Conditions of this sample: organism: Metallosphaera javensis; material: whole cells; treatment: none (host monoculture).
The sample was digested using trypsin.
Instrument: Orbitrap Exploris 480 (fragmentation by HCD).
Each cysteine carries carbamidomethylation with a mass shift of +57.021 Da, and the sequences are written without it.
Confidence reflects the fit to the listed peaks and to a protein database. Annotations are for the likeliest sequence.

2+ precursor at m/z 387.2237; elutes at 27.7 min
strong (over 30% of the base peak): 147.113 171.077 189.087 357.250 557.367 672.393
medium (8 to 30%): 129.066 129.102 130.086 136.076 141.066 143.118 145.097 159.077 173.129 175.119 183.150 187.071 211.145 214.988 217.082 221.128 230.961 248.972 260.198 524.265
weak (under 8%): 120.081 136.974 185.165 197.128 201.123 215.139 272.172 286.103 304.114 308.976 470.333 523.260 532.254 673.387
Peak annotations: 147.11 (y(1)), 260.20 (y(2)), 357.25 (y(3)), 470.33 (y(4)), 557.37 (y(5)), 672.39 (y(6)), 217.08 (b(2)), 304.11 (b(3)), 129.10 (y(1)-H2O), 130.09 (y(1)-NH3), 286.10 (b(3)-H2O), 189.09 (a(2)), 173.13 (internal-SL-CO), 183.15 (internal-LP-CO), 201.12 (internal-SL), 211.15 (internal-LP)
Candidates:
1. TDSLPLK [98%]
Modifications: none; Chemical formula: C34H60N8O12; Theoretical neutral mass: 772.4331 Da; Cleavages seen: 6 of 6; Neutral mass: 772.433 Da; Order not shown by the fragments: none